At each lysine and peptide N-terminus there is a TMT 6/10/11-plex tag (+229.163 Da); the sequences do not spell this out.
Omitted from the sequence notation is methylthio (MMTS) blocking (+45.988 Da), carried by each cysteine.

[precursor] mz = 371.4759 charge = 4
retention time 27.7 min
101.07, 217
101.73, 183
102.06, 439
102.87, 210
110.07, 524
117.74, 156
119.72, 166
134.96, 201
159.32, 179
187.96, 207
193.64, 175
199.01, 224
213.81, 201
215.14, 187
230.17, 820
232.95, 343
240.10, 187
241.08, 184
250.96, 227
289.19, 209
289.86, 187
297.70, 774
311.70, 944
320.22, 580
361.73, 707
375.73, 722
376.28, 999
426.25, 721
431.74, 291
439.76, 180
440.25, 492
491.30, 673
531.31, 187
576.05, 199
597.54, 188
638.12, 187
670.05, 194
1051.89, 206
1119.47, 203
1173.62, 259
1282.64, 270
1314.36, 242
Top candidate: RVHQELDK
Confidence: 99%
Modifications: only the fixed ones
Chemical formula: C59[13C]8H113N17[15N]2O18
Monoisotopic mass: 1481.8720 Da
Precursor error: +1.7 ppm
Intensity explained: 43%
Bonds covered: 6 of 7
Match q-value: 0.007
Labelled peaks: {"376.28": "y1", "311.70": "b3^2+", "230.17": "tag ion", "375.73": "b4^2+", "491.30": "y2", "110.07": "Imm-H", "440.25": "b5^2+", "102.06": "Imm-E", "431.74": "b5-NH3^2+", "101.07": "Imm-Q", "193.64": "b1^2+"}

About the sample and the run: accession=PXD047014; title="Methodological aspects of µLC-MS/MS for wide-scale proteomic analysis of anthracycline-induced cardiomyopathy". The sample material stems from Oryctolagus cuniculus. LV myocardium lysed in SDC/urea, TCEP/MMTS, acetone precipitation, Lys-C/trypsin digestion, TMT 10-plex labelling and pooling, high-pH reversed-phase fractionation, microflow (HALO C18, 1 mm) or nanoflow LC on Q Exactive Plus, positive mode MS2. Recorded for this sample: strain: New Zealand White; material: left ventricular myocardium; tmt channels: daunorubicin-treated and saline control, 3 animals each. Protease: trypsin. The peptide ions were fragmented by HCD.